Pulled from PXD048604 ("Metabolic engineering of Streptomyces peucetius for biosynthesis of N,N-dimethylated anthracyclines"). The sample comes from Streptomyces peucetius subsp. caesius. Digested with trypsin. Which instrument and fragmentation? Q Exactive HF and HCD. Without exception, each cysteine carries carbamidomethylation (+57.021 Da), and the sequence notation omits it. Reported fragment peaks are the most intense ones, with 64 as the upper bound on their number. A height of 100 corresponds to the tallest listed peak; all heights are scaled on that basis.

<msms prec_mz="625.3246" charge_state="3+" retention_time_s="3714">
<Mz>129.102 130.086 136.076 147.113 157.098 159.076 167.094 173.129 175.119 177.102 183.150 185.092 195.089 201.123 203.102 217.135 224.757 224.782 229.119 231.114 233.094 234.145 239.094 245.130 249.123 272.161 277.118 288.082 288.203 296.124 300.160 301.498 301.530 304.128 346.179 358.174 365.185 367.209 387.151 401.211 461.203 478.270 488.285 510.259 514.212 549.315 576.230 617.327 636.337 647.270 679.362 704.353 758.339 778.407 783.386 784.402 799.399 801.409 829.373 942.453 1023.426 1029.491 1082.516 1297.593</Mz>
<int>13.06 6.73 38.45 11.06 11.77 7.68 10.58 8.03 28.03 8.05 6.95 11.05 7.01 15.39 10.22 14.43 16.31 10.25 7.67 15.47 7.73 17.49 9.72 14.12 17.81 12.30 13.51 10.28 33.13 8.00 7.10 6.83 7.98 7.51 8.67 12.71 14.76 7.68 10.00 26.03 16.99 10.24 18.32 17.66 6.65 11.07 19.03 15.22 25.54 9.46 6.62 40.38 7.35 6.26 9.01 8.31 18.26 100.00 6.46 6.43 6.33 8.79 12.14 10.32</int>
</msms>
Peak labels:
175.119: y1
288.203: y2
488.285: y4
617.327: y5
704.353: y6
801.409: y7
401.211: y7 2+
201.123: b2
300.160: y5-H2O 2+
942.453: b9-H2O
173.129: a2
346.179: int(PFT)
461.203: int(PFTD)
514.212: int(PSEAE)
576.230: int(PFTDD)
647.270: int(PFTDDA)
Possible sequences:
- LSLPFTDDAIPSEAELR [90%]
Molecular formula: C83H132N20O29
Theoretical neutral mass: 1872.9469 Da
Precursor error: +2.7 ppm
Explained intensity: 40%
Backbone bonds with an ion: 7 of 16
From protein: Bacterial proteasome activator (OGH68_18915, A0ABY6IHT4)
Residues: 100-116
Species: Streptomyces peucetius
Measured neutral mass: 1872.952 Da
Order taken from the database: L1-S2, L3-I10, A14-E15
Another precursor seems to contribute: EFVGDDIATEYSALMSK (3+), giving y1 147.113, y2 234.145, b2 277.118, y3 365.185, y4 478.270, y6 636.337, y7 799.399, y9 1029.491